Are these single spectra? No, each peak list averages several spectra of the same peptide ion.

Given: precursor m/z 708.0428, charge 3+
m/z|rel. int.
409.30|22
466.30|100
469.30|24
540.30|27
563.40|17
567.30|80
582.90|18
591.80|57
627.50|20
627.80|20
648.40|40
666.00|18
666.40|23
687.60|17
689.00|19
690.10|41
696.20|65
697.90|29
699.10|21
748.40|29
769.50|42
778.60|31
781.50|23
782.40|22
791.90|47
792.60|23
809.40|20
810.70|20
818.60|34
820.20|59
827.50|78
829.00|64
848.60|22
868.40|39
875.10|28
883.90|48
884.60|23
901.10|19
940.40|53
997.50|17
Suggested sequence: GANLLASTVLGTGVSDVTGSFR (confident)
Formula: C91H152N26O32
Calculated mass: 2121.1066 Da
Bond coverage: 16 of 21
Species: Schizosaccharomyces pombe
Labelled peaks: y3 409.30 | y4 466.30 | b5 469.30 | b6 540.30 | y11++ 563.40 | y5 567.30 | y12-H2O++ 582.90 | y12++ 591.80 | b7 627.50 | b14++ 627.80 | y13++ 648.40 | y6 666.40 | y14-H2O++ 689.00 | y14++ 697.90 | y15++ 748.40 | b17-H2O++ 769.50 | b17++ 778.60 | y7 781.50 | y16++ 791.90 | b9-H2O 809.40 | b18-H2O++ 820.20 | b9 or y17++ 827.50 | b18++ 829.00 | b19-H2O++ 848.60 | y8 868.40 | y18-H2O++ 875.10 | y18++ 883.90 | b20++ 901.10 | y19++ 940.40 | b11 or y20++ 997.50

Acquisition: The analysed material came from Schizosaccharomyces pombe. MS/MS fragmentation: CID. Expect fragment mass errors of up to 0.5 m/z.